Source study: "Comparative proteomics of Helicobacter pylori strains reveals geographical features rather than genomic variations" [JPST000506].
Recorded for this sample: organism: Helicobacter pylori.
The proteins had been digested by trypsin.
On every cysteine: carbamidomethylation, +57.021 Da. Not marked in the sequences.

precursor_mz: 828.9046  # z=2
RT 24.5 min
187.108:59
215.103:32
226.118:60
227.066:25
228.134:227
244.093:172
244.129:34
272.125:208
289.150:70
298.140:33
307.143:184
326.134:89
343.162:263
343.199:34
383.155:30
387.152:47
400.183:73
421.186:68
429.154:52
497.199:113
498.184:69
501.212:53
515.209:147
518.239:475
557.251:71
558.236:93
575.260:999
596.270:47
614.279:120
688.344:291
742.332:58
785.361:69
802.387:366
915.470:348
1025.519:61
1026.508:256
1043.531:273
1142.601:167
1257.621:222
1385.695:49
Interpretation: GDVQDVQLNIGPNCK
Confidence in the match: firm, 99%
Formula: C68H113N21O25S
Theoretical neutral mass: 1655.7937 Da
Precursor error: +0.6 ppm
Matched intensity: 92%
Backbone bonds with an ion: 11 of 14
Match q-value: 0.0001
Measured neutral mass: 1655.795 Da
Fragment matches: y5 (575.260), y4 (518.239), y7 (802.387), y8 (915.470), y6 (688.344), y9 (1043.531), int(DVQ) (343.162), y9-NH3 (1026.508), int(VQ) (228.134), y11 (1257.621), b3 (272.125), y2 (307.143), int(QD) (244.093), y10 (1142.601), b5 (515.209), b6 (614.279), b5-H2O (497.199), y5-NH3 (558.236), b4 (400.183), y7-NH3 (785.361), b5-NH3 (498.184), y3 (421.186), int(DV-CO) (187.108), b7 (742.332), y4-NH3 (501.212), int(GPNC) (429.154), y12 (1385.695), b6-H2O (596.270), a3 (244.129), int(DV) (215.103), b4-NH3 (383.155)